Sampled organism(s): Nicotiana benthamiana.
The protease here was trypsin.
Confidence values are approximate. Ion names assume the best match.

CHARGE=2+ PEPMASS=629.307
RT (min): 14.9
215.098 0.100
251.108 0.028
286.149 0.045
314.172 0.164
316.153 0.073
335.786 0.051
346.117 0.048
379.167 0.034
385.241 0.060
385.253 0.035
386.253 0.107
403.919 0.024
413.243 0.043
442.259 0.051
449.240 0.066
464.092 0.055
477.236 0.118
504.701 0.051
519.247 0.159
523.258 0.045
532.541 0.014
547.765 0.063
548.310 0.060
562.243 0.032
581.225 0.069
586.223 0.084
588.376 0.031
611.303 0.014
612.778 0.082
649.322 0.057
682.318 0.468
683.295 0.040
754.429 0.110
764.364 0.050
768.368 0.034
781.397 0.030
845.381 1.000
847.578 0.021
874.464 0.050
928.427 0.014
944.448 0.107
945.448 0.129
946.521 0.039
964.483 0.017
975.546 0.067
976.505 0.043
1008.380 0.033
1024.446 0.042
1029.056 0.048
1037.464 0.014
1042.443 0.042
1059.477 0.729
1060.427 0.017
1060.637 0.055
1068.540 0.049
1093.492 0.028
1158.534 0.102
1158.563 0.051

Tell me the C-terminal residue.
R (arginine).

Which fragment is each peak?
  286.149 y(2)-NH3
  314.172 b(3)
  413.243 b(4)
  477.236 int VDVY
  682.318 y(5)
  845.381 y(6)
  944.448 y(7)
  1042.443 y(8)-NH3
  1059.477 y(8)

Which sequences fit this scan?
* VVDVYYDTQR (0.99)

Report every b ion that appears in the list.
b3 and b4.

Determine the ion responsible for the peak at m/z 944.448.
At m/z 944.448: y(7), corresponding to the last 7 residues (VYYDTQR), charge 1+.